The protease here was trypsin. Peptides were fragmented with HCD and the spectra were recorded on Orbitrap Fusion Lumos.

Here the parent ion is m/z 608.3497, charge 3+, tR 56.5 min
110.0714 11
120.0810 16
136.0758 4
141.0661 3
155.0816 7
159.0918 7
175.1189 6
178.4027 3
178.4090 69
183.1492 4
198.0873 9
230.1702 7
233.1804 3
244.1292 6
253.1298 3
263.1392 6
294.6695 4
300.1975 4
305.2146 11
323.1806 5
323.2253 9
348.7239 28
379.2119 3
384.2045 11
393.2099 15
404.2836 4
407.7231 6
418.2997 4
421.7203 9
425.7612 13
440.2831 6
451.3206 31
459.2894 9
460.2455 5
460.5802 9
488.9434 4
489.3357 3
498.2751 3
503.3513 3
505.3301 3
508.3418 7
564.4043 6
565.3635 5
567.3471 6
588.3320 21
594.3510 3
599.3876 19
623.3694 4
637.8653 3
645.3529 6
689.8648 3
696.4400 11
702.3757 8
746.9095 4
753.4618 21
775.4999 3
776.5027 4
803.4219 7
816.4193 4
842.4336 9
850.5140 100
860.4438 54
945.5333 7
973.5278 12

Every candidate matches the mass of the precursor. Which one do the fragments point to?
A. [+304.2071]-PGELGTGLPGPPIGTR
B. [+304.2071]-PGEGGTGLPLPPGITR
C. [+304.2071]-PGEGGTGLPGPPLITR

The answer is C, [+304.2071]-PGEGGTGLPGPPLITR. b and y ions that find a matching peak: 3 for A, 11 for B and 15 for C.

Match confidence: very strong, 99%
Fragment ions: 155.0816 [internal PG]; 175.1189 [y1]; 300.1975 [y5^2+]; 305.2146 [intact tag]; 348.7239 [y6^2+]; 425.7612 [y8^2+]; 459.2894 [b2]; 588.3320 [b3]; 599.3876 [y5]; 645.3529 [b4]; 696.4400 [y6]; 702.3757 [b5]; 753.4618 [y7]; 803.4219 [b6]; 842.4336 [b7-H2O]; 850.5140 [y8]; 860.4438 [b7]; 945.5333 [a8]; 973.5278 [b8]